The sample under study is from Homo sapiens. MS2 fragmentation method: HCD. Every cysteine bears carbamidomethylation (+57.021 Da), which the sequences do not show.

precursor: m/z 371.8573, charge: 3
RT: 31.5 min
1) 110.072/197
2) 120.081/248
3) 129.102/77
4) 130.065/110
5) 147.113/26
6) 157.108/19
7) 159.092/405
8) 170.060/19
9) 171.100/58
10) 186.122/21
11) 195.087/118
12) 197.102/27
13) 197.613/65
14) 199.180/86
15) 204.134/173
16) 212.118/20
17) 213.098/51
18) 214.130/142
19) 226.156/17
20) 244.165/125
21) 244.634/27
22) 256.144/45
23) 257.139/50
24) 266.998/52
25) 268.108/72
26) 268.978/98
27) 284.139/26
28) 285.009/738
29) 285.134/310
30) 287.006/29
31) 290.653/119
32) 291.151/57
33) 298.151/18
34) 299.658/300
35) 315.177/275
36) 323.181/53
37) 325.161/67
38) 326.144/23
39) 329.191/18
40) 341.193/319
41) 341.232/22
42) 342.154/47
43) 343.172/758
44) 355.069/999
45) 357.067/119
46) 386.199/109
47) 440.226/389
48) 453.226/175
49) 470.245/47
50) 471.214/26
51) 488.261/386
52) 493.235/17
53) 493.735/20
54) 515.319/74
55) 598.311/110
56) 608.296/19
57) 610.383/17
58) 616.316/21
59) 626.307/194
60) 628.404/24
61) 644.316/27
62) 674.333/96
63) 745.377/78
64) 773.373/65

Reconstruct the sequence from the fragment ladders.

The neutral mass of the precursor (m/z 371.8573, 3+) is 1112.550 Da.

With water plus a proton (19.018) as the starting point, the y ladder from the C-terminus reads:
y1 147.113: +128.095 = K
y2 204.134: +57.021 = G
y3 341.193: +137.059 = H
y4 488.261: +147.068 = F
From: last y ion; to: whole peptide (MH+); difference: 625.30 = a gap of unknown composition

Reading the b ions from the N-terminus, with a proton (1.007) as the start:
b2 214.130: +213.123 = a gap, perhaps G + R, or N + V
b3 343.172: +129.042 = E
b4 440.226: +97.054 = P
b5 626.307: +186.081 = W
b6 773.373: +147.066 = F
What is left from the last b ion to MH+ less water: 322.17 = a gap of unknown composition

Together the steps give [213.123]EPWFHGK, with each open stretch written as its mass.

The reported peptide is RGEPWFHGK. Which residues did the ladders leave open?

213.123 = RG (calculated 213.123)
Whole peptide: calculated 1112.552 Da, measured 1112.550.

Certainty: 0.99
Ion assignments: {"147.11": "y1", "204.13": "y2", "341.19": "y3", "171.10": "y3²⁺", "488.26": "y4", "244.63": "y4²⁺", "386.20": "y6²⁺", "214.13": "b2", "343.17": "b3", "440.23": "b4", "626.31": "b5", "773.37": "b6", "129.10": "y1-H2O", "186.12": "y2-H2O", "323.18": "y3-H2O", "197.10": "b2-NH3", "325.16": "b3-H2O", "326.14": "b3-NH3", "608.30": "b5-H2O", "315.18": "a3", "598.31": "a5", "745.38": "a6", "195.09": "int HG", "256.14": "int PW-CO", "257.14": "int FH-CO", "284.14": "int PW", "285.13": "int FH", "342.15": "int FHG", "471.21": "int WFH", "110.07": "H immonium", "120.08": "F immonium", "159.09": "W immonium"}